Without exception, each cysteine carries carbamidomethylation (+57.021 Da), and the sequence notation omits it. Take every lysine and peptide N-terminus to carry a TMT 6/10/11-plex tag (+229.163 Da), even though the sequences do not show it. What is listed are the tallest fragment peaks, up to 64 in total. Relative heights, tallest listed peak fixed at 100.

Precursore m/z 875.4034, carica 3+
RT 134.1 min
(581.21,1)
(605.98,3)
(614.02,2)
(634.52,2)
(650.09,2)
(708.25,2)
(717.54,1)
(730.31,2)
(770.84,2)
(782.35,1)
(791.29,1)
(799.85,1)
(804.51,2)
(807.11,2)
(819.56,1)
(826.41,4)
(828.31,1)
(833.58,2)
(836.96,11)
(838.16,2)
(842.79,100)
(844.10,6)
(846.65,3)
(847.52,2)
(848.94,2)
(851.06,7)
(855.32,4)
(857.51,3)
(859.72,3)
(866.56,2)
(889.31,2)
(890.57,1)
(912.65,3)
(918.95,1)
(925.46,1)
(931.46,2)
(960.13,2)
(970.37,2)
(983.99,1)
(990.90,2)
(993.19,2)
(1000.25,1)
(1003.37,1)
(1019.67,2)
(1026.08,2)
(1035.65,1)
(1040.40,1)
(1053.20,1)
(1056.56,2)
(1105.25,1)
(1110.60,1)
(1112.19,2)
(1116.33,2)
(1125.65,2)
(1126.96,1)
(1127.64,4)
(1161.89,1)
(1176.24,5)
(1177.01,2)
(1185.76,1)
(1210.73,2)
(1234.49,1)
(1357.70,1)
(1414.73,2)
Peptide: WWQQEEQLGPEES[Phospho]REEVR 99%
Mods: phosphorylation on S13; Chemical formula: C108[13C]4H168N30[15N]O40P; Calculated monoisotopic mass: 2623.1907 Da; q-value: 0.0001; Order not shown by the fragments: W1-G9, P10-E12, S13-E16, V17-R18
Interpreted peaks: precursor-H3PO4+++ (842.79), b16++ (1176.24), y6 (855.32), y9++ (605.98)

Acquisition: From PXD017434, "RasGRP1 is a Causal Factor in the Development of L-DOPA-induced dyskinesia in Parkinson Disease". Species sampled: Mus musculus. Peptides were produced with trypsin as the protease. Mass spectrometer: Orbitrap Fusion. Fragmentation method: CID. Fragment m/z values are accurate only to about 0.5.